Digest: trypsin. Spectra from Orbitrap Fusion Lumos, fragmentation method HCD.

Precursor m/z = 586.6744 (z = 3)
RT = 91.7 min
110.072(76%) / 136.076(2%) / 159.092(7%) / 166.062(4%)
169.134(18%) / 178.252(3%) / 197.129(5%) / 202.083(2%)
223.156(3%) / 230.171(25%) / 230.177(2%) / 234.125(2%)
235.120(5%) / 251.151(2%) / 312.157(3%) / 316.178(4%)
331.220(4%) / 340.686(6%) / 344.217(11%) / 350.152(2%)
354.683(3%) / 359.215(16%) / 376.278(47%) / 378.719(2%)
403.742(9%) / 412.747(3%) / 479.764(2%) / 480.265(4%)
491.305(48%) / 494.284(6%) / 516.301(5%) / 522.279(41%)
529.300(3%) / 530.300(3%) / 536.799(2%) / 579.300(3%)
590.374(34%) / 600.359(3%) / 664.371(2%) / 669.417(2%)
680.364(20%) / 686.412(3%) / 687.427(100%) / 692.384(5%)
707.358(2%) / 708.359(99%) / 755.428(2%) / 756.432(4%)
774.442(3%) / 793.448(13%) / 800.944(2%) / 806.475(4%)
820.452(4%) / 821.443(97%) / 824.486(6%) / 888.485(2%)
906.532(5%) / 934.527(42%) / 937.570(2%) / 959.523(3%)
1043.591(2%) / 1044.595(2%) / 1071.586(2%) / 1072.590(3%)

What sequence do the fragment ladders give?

Since the precursor at m/z 586.6744 has charge 3+, its neutral mass is 1757.001 Da.

The y ladder begins at 19.018 (water plus a proton) and is read from the C-terminus:
y1 376.278: +357.260 = K(+229.16)
y2 491.305: +115.027 = D
y3 590.374: +99.069 = V
y4 687.427: +97.053 = P
y5 824.486: +137.059 = H
y6 937.570: +113.084 = L/I
Difference between MH+ and the last y ion: 820.44 = a gap, left open

b ladder from the N-terminus, baseline proton = 1.007:
b1 359.215: +358.208 = E with the terminal +229.16
b2 522.279: +163.064 = Y
b3 708.359: +186.080 = W
b4 821.443: +113.084 = L/I
b5 934.527: +113.084 = L/I
b6 1071.586: +137.059 = H

The peptide assignment is (+229.16)-EYWIIHPVDK(+229.16), for which the calculated mass is 1756.992 Da. Note that the steps do not separate L from I.

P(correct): 99%
Peak assignments: 110.072 -> immonium H | 136.076 -> immonium Y | 159.092 -> immonium W | 169.134 -> internal PV-CO | 197.129 -> internal PV | 223.156 -> internal IH-CO | 230.171 -> intact tag | 235.120 -> internal HP | 251.151 -> internal IH | 312.157 -> internal PVD | 331.220 -> a1 | 344.217 -> y4++ | 350.152 -> internal YW | 359.215 -> b1 | 376.278 -> y1 | 403.742 -> y5-H2O++ | 412.747 -> y5++ | 491.305 -> y2 | 494.284 -> a2 | 522.279 -> b2 | 590.374 -> y3 | 669.417 -> y4-H2O | 680.364 -> a3 | 687.427 -> y4 | 708.359 -> b3 | 793.448 -> a4 | 806.475 -> y5-H2O | 821.443 -> b4 | 824.486 -> y5 | 906.532 -> a5 | 934.527 -> b5 | 937.570 -> y6 | 1043.591 -> a6 | 1044.595 -> a6 M+1 | 1071.586 -> b6 | 1072.590 -> b6 M+1